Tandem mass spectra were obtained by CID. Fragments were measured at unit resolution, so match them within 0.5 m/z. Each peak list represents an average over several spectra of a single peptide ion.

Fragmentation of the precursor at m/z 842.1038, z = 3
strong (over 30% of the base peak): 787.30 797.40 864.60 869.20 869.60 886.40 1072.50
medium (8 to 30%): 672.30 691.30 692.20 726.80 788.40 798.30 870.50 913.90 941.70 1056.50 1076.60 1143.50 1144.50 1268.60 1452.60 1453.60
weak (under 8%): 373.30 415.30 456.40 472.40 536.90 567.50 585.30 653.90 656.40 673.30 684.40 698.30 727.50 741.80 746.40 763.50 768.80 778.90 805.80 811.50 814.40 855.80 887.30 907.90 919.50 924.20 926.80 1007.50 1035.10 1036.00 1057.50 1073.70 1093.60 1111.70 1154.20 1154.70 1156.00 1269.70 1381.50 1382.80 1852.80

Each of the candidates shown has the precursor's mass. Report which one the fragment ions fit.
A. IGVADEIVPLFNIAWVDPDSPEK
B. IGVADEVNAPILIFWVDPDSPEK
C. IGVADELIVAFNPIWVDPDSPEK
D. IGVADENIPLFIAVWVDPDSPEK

Choice A (IGVADEIVPLFNIAWVDPDSPEK). Matched fragment ions of the b and y series: 20 for A, 14 for B, 14 for C and 12 for D.

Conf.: confident
Peaks accounted for:
- 787.30: y(7)
- 869.60: b(16)^2
- 797.40: b(8)
- 886.40: y(8)
- 1072.50: y(9)
- 864.60: y(15)^2
- 726.80: b(14)^2
- 788.40: y(7)+i
- 672.30: y(6)
- 1076.60: b(20)^2
- 1452.60: b(14)
- 1143.50: y(10)
- 691.30: b(13)^2
- 798.30: b(8)+i
- 1144.50: y(10)+i
- 913.90: y(16)^2
- 1268.60: b(12)
- 1453.60: b(14)+i
- 887.30: y(8)+i
- 698.30: b(7)
- 373.30: y(3)
- 1154.70: b(11)
- 1073.70: y(9)+i
- 1269.70: b(12)+i
- 585.30: b(6)
- 536.90: y(9)^2
- 1007.50: b(10)
- 1035.10: y(18)^2
- 673.30: y(6)+i